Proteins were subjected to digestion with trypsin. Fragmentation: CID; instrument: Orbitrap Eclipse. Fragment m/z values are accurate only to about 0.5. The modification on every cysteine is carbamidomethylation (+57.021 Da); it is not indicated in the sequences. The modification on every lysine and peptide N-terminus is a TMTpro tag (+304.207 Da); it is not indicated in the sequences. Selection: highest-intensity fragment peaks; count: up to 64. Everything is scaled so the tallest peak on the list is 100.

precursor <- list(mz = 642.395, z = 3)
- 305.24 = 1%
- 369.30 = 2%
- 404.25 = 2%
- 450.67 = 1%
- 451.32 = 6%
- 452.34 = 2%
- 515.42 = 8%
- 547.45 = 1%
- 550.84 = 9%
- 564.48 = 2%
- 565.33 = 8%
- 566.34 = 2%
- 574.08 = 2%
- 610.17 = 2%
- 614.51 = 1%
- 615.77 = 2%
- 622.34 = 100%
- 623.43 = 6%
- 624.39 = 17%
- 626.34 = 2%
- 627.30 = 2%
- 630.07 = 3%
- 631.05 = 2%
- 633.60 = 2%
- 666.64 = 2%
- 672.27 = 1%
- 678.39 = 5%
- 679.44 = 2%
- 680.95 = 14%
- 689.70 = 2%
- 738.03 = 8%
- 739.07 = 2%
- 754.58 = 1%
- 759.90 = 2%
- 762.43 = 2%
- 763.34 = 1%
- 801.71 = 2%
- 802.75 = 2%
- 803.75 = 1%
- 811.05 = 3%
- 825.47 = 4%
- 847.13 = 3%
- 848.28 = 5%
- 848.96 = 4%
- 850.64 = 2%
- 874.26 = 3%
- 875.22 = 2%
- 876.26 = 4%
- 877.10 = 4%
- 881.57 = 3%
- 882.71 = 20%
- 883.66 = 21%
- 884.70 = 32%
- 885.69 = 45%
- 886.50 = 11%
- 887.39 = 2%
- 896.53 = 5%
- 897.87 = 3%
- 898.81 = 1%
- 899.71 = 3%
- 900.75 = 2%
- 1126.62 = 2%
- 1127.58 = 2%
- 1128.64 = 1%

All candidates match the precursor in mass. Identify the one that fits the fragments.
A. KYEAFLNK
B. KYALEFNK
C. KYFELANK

Final answer: A, KYEAFLNK. The b and y ion matches total 13 for A, 7 for B and 7 for C.

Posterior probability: 99%
Peak annotations: y_1 = 451.32; y_1 isotope = 452.34; b_3(2+) = 515.42; b_4(2+) = 550.84; y_2 = 565.33; y_2 isotope = 566.34; b_5(2+) = 624.39; y_3 = 678.39; y_3 isotope = 679.44; b_6(2+) = 680.95; b_7(2+) = 738.03; y_4 = 825.47; b_2-NH3 = 883.66; y_5 = 896.53